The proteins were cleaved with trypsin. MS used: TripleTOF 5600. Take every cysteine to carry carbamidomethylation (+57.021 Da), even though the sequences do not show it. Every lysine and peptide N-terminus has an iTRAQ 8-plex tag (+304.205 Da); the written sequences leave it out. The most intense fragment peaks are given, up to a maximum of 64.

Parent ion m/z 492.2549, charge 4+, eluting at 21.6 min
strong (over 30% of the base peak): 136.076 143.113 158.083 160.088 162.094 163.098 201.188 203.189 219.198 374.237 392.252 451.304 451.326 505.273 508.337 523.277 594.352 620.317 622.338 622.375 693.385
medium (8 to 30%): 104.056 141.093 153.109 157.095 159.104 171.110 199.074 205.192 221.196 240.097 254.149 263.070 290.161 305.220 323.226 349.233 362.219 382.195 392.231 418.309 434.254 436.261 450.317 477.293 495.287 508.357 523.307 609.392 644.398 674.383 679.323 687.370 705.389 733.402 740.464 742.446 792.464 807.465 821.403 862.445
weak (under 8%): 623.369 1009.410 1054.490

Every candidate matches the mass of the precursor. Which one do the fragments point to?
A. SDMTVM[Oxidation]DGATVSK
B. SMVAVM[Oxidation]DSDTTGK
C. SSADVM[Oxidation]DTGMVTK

B fits best. Series b and y, matched ions: 2 for A, 7 for B and 2 for C.

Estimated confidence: 0.99
Interpreted peaks:
104.06 → imm(M)
392.25 → b1
451.33 → y1
495.29 → a2
505.27 → b2-18
508.34 → y2
523.28 → b2
594.35 → a3
609.39 → y3
693.39 → b4
792.46 → b5
807.47 → y5-18